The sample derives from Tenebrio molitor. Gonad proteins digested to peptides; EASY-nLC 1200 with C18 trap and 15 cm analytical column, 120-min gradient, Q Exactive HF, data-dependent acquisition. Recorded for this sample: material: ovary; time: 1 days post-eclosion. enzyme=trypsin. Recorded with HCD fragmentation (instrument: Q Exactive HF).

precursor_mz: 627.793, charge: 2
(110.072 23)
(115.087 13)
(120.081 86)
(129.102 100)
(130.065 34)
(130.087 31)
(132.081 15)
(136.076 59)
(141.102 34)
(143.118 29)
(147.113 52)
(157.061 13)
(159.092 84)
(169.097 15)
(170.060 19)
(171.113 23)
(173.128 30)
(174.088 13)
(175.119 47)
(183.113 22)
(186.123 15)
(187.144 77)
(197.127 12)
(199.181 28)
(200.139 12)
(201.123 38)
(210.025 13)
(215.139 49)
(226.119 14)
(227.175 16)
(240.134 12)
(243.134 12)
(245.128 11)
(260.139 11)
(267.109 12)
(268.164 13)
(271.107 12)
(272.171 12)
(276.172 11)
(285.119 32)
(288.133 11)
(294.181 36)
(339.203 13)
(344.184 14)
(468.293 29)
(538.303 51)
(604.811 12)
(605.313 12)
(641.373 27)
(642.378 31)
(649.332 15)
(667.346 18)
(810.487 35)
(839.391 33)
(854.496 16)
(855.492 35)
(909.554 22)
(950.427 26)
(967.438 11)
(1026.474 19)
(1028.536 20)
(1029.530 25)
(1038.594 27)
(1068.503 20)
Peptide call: WTQGDEPFFK (0.99)
Theoretical neutral mass: 1253.5717 Da; Bond coverage: 7 of 9; From protein: Translocation protein SEC62 (GEV33_013819, A0A8J6L670); Location: 69-78; Observed mass: 1253.571 Da; Order taken from the database: G4-D5, P7-F8
Annotation:
147.113 y1
294.181 y2
538.303 y4
667.346 y5
839.391 y7
967.438 y8
1068.503 y9
288.133 b2
129.102 y1-H2O
130.087 y1-NH3
276.172 y2-H2O
649.332 y5-H2O
950.427 y8-NH3
260.139 a2
120.081 Imm-F
159.092 Imm-W